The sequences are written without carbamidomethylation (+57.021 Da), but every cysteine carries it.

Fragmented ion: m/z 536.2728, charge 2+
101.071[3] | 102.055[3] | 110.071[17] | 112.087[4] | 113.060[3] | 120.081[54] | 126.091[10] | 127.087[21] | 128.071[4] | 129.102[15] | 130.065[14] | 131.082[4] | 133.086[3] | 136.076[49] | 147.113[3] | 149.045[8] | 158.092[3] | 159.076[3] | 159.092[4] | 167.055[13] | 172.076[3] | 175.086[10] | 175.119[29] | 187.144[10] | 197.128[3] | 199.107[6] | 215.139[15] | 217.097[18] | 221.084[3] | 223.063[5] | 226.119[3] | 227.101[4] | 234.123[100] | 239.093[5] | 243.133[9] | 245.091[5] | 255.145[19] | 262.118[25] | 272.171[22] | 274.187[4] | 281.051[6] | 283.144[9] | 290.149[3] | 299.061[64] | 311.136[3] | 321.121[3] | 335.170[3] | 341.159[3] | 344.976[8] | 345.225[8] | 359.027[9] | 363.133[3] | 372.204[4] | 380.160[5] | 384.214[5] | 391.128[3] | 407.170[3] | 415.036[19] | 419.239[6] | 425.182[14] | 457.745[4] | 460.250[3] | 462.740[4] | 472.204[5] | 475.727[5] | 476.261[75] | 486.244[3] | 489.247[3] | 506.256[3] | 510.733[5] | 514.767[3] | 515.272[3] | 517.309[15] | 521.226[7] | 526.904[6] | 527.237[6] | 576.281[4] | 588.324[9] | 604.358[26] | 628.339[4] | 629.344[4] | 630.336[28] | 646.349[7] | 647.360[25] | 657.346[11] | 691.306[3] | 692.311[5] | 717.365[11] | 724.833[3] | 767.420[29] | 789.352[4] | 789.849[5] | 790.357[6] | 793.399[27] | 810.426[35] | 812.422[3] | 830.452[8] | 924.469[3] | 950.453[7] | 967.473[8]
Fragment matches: y1+ +R 175.119, y2+ +P 272.171, y3+ +F 419.239, y4+ +G 476.261, y5+ +K[Carbamyl] 647.360, y6+ +Y 810.426, b2+ +NF 262.118, b3+ +Y 425.182, y1-NH3+ 158.092, y2-NH3+ 255.145, y5-NH3+ 630.336, y6-NH3+ 793.399, b2-NH3+ 245.091, b3-H2O+ 407.170, a2+ 234.123, internal FY-CO 283.144, internal FY 311.136, internal YK[Carbamyl] 335.170, imm. R-NH3 112.087, imm. F 120.081, imm. Y 136.076
Leading candidate: NFYK[Carbamyl]GFPR [probable, 90%]
Calculated monoisotopic mass: 1070.5298 Da
Backbone bonds with an ion: 6 of 7
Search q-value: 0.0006
Order not shown by the fragments: N1-F2

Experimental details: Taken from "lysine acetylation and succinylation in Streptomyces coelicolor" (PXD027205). Source organism: Streptomyces coelicolor. The sample: strain: M145; material: mycelium cells; medium: TSB with 50 mM glucose; time: log phase, 2 days. The sample was digested using trypsin. Instrument = Q Exactive HF-X; fragmentation = HCD.